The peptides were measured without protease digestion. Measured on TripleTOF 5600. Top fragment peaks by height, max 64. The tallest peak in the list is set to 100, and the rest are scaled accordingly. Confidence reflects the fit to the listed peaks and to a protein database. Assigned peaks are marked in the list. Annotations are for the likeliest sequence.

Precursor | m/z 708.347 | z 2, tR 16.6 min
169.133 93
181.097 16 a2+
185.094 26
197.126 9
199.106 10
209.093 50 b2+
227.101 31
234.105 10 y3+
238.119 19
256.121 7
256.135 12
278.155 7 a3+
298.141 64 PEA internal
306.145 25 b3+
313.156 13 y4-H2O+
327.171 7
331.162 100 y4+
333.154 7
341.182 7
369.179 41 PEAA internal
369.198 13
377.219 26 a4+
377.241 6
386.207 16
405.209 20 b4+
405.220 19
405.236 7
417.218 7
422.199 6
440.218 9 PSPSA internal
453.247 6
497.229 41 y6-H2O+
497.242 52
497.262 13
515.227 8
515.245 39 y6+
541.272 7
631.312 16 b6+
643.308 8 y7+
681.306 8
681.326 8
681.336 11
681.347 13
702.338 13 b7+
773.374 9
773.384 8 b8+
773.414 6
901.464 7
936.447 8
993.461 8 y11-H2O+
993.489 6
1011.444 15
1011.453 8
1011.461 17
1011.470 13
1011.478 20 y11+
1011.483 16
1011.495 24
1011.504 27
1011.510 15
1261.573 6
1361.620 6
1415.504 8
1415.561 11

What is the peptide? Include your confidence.
  (-17.03)-QPPVPEAAQPSPSAG, confident

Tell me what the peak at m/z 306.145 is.
At m/z 306.145: b3+, corresponding to the first 3 residues (QPP), charge 1+.

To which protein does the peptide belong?
Calpain-15 (CAPN15, O75808), residues 256 to 270.